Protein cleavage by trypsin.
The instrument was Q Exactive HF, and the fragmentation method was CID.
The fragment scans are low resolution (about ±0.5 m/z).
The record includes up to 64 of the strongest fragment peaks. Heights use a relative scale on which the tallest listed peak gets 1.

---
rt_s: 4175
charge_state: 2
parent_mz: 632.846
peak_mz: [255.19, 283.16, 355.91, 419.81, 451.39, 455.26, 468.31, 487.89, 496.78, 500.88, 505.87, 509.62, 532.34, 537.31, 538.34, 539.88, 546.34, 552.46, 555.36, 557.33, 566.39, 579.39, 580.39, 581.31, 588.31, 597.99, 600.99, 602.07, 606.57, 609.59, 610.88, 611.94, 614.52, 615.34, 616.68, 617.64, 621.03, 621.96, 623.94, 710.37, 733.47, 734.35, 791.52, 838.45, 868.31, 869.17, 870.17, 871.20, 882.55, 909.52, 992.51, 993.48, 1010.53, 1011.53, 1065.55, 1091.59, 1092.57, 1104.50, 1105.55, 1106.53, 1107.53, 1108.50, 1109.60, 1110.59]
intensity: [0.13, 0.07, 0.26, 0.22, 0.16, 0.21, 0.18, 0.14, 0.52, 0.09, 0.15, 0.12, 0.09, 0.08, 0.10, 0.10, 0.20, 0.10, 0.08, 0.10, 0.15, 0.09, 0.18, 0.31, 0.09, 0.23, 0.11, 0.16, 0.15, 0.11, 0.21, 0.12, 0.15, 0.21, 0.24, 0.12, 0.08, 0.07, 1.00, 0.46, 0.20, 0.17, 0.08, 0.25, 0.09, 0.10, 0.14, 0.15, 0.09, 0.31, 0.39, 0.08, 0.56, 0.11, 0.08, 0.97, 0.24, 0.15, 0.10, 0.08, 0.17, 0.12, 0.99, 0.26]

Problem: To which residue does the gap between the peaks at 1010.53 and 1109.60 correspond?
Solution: The distance between the peaks is 99.07, which fits the residue mass of valine (V), 99.07.

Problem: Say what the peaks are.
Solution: 255.19 -> y2, 555.36 -> y5, 468.31 -> b1, 581.31 -> b2, 710.37 -> b3, 838.45 -> b4, 909.52 -> b5, 1010.53 -> b6, 1109.60 -> b7, 537.31 -> y5-H2O, 992.51 -> b6-H2O, 1091.59 -> b7-H2O, 623.94 -> p-H2O 2+, 1011.53 -> b6 13C, 1110.59 -> b7 13C

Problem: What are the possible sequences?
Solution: [TMTpro]-YIEQATVH [very high]

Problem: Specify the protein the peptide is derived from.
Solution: Cytoplasmic FMR1-interacting protein 1 (CYFIP1, Q7L576), residues 59 to 66; number of other genes with the same peptide: 1.

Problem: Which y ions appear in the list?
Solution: y2 and y5.

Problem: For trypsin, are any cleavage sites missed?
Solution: Missed cleavages: none.

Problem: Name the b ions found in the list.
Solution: b1, b2, b3, b4, b5, b6 and b7.